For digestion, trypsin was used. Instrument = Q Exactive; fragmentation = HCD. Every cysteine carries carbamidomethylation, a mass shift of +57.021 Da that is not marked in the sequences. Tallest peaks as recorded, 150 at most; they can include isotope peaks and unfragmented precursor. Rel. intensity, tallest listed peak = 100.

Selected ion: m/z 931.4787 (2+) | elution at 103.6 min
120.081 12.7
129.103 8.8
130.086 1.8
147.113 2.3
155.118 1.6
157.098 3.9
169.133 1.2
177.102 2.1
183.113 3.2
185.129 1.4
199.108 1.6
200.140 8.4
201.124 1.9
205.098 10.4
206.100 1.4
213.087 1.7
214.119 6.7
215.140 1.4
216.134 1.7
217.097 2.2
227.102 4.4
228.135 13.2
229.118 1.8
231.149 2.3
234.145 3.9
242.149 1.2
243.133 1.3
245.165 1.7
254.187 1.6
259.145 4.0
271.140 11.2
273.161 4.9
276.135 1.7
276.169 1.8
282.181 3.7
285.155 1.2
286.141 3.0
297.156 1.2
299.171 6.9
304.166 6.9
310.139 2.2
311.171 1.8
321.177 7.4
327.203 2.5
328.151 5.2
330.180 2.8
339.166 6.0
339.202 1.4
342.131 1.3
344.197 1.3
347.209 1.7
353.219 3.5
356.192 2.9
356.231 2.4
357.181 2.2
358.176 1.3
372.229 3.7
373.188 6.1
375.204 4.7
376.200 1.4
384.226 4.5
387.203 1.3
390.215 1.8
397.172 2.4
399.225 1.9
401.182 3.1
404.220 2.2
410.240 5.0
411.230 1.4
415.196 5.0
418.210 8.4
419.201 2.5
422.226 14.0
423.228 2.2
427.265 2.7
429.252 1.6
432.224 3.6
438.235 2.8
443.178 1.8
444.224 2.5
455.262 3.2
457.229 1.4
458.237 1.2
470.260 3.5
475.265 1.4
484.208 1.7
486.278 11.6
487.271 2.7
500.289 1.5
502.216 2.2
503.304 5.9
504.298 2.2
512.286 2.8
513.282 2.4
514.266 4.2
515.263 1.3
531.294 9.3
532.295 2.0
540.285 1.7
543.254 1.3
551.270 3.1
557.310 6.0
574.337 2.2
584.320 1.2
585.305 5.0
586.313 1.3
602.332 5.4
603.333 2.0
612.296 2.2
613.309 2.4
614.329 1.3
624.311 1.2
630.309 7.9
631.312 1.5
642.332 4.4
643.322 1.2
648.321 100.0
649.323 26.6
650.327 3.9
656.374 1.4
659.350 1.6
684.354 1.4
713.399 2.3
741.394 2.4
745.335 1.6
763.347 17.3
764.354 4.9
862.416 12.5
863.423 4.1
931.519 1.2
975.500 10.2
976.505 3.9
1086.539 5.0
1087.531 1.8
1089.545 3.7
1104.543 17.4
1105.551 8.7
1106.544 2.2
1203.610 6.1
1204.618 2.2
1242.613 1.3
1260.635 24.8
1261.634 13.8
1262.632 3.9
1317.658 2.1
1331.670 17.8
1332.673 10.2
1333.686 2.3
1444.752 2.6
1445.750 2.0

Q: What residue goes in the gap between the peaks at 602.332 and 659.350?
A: Spacing 57.018 -> glycine (G), residue mass 57.021.

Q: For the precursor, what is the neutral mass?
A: Neutral mass: 1860.943 Da; formula: (m/z − 1.00728) × 2.

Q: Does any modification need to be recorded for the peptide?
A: No modifications to list.

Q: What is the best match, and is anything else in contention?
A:
- FGVNLAGVEIVDPETSSK | firm

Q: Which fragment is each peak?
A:
mz,ion
120.081,imm F
129.103,y1-H2O
130.086,y1-NH3
147.113,y1
157.098,internal GV
177.102,a2
185.129,internal LA
199.108,internal PE-CO
200.140,internal NL-CO
201.124,internal VE-CO
205.098,b2
206.100,b2 iso1
213.087,internal DP
214.119,internal VN
215.140,internal EI-CO
216.134,y2-H2O
227.102,internal PE
228.135,internal NL
229.118,internal VE
234.145,y2
242.149,internal LAG
243.133,internal EI
271.140,internal GVN
276.169,a3
286.141,internal GVE
299.171,internal NLA
304.166,b3
310.139,internal PET-H2O
321.177,y3
327.203,internal VNL
328.151,internal PET
342.131,internal DPE
356.192,internal NLAG
384.226,internal GVNL
390.215,a4
399.225,internal GVEI
401.182,b4-NH3
418.210,b4
422.226,y4
423.228,y4 iso1
443.178,internal DPET
457.229,internal EIVD
502.216,internal PETSS
513.282,b5-H2O
514.266,b5-NH3
531.294,b5
532.295,b5 iso1
551.270,y5
574.337,a6
584.320,b6-H2O
585.305,b6-NH3
586.313,b6-NH3 iso1
602.332,b6
603.333,b6 iso1
630.309,y6-H2O
631.312,y6-H2O iso1
642.332,b7-NH3
648.321,y6
649.323,y6 iso1
650.327,y6 iso2
659.350,b7
741.394,b8-NH3
745.335,y7-H2O
763.347,y7
764.354,y7 iso1
862.416,y8
863.423,y8 iso1
975.500,y9
976.505,y9 iso1
1086.539,y10-H2O
1104.543,y10
1105.551,y10 iso1
1203.610,y11
1204.618,y11 iso1
1242.613,y12-H2O
1260.635,y12
1261.634,y12 iso1
1262.632,y12 iso2
1331.670,y13
1332.673,y13 iso1
1333.686,y13 iso2
1444.752,y14
1445.750,y14 iso1

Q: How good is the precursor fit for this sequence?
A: The calculated value is m/z 931.4807, and the resulting error is -2.2 ppm.

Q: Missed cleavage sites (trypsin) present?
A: It has none.